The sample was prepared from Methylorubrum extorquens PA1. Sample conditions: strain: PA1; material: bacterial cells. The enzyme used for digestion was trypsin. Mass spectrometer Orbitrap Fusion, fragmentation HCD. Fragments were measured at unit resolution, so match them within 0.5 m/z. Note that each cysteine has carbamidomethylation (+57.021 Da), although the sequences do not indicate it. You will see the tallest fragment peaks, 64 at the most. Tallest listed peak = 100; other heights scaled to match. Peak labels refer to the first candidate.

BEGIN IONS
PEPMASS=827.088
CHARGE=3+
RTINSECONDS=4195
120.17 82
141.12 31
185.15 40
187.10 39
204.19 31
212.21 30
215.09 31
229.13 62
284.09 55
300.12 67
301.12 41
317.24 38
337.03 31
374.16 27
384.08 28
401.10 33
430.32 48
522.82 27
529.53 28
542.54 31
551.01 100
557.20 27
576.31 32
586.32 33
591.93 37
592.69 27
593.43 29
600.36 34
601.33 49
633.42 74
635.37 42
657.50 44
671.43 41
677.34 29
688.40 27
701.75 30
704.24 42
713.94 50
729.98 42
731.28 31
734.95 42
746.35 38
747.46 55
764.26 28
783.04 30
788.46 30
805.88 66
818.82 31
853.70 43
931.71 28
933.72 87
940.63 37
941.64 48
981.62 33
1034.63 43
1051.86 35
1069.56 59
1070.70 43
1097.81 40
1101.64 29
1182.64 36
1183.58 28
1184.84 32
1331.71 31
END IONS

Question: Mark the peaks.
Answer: 576.31 y6+ | 633.42 y7+ | 747.46 y8+ | 1034.63 y10+ | 229.13 b2+ | 300.12 b3+ | 551.01 b10++ | 600.36 b11++ | 374.16 y4+ or y8++ | 120.17 imm F

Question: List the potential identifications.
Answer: LDAIDTKNNDVVFTWNGTTAGVK
Match confidence: 99%

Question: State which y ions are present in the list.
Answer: y6, y7, y8 and y10.